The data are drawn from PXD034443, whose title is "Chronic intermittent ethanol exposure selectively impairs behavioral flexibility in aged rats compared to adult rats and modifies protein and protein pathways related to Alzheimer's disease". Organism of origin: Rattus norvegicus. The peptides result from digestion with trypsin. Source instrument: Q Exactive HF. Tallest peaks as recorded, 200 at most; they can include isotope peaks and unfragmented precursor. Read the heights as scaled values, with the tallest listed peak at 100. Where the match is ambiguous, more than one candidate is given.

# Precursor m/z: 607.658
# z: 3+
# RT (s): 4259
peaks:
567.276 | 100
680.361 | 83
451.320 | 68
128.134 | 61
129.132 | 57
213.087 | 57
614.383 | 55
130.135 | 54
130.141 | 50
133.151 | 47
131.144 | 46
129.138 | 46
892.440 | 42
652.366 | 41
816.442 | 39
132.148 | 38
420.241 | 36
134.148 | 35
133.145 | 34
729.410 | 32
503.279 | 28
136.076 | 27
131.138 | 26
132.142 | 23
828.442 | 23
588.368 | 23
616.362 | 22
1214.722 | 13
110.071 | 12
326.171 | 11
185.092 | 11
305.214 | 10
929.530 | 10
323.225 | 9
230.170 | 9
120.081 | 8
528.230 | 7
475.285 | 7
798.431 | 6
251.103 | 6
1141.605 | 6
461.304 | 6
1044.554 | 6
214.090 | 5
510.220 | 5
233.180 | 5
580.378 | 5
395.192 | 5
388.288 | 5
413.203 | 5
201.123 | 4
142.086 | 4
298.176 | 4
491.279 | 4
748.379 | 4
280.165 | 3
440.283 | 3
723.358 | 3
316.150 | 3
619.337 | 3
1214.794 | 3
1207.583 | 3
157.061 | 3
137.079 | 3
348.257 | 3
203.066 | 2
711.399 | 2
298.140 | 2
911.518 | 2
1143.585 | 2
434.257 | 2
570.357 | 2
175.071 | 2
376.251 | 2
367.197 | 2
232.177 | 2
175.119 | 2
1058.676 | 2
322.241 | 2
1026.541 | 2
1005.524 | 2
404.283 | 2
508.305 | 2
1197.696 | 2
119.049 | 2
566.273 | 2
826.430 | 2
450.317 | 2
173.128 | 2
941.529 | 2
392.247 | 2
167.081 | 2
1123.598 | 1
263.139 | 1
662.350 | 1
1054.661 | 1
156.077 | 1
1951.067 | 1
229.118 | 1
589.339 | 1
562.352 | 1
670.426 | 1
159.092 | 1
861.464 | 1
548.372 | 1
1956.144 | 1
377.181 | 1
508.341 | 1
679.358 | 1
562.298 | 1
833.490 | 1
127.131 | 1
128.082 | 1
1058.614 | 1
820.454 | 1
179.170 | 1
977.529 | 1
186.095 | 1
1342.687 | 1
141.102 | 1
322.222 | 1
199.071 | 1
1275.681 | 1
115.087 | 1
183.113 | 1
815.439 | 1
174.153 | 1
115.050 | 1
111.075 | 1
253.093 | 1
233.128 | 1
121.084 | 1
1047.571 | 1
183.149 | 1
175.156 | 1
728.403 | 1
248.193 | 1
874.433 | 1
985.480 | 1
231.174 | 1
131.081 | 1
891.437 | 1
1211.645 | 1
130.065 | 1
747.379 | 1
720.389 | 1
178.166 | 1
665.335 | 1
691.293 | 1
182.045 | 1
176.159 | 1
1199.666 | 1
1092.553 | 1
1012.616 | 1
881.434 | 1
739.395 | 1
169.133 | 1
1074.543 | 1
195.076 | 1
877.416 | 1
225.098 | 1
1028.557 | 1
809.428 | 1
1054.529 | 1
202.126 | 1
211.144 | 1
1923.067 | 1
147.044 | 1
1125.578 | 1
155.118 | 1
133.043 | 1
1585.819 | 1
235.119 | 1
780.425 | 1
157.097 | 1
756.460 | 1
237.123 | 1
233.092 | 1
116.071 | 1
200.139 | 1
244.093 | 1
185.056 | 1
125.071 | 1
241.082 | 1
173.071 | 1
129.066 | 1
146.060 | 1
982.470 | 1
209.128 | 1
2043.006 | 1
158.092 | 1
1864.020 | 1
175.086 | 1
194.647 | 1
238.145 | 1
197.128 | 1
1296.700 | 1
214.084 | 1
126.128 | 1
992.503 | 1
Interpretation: [TMTpro]-DM[Oxidation]IPDLSDYK[TMTpro] (prob. 99%)
PTMs: a TMTpro tag on the N-terminus, oxidation on M2 and a TMTpro tag on K10
Cleavages seen: 9 of 9
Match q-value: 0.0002
Order not shown by the fragments: none
Annotated peaks: 451.32 -> y1, 614.38 -> y2, 729.41 -> y3, 816.44 -> y4, 929.53 -> y5, 1044.55 -> y6, 1141.61 -> y7, 420.24 -> b1, 567.28 -> b2, 680.36 -> b3, 892.44 -> b5, 1005.52 -> b6, 1092.55 -> b7, 1207.58 -> b8, 711.40 -> y3-H2O, 798.43 -> y4-H2O, 911.52 -> y5-H2O, 1026.54 -> y6-H2O, 1123.60 -> y7-H2O, 562.30 -> y7-H2O++, 619.34 -> y8-NH3++, 503.28 -> b2-CH4SO, 616.36 -> b3-CH4SO, 662.35 -> b3-H2O, 828.44 -> b5-CH4SO, 874.43 -> b5-H2O, 941.53 -> b6-CH4SO, 1028.56 -> b7-CH4SO, 1074.54 -> b7-H2O, 1143.59 -> b8-CH4SO, 392.25 -> a1, 652.37 -> a3, 977.53 -> a6, 173.13 -> internal LS-CO, 175.07 -> internal SD-CO, 183.11 -> internal LS-H2O, 183.15 -> internal IP-CO, 185.06 -> internal SD-H2O, 185.09 -> internal PD-CO, 201.12 -> internal LS, 203.07 -> internal SD, 211.14 -> internal IP, 213.09 -> internal PD, 229.12 -> internal DL, 298.14 -> internal DLS-H2O, 316.15 -> internal DLS, 326.17 -> internal IPD, 413.20 -> internal PDLS, 528.23 -> internal PDLSD, 691.29 -> internal PDLSDY, 136.08 -> Imm-Y, 305.21 -> tag ion, 126.13 -> tag reporter, 127.13 -> tag reporter, 128.13 -> tag reporter, 129.13 -> tag reporter, 129.14 -> tag reporter, 130.14 -> tag reporter, 130.14 -> tag reporter, 131.14 -> tag reporter, 131.14 -> tag reporter, 132.14 -> tag reporter, 132.15 -> tag reporter, 133.15 -> tag reporter, 133.15 -> tag reporter, 134.15 -> tag reporter, 137.08 -> Imm-Y isotope, 186.10 -> internal PD-CO isotope, 202.13 -> internal LS isotope, 214.09 -> internal PD isotope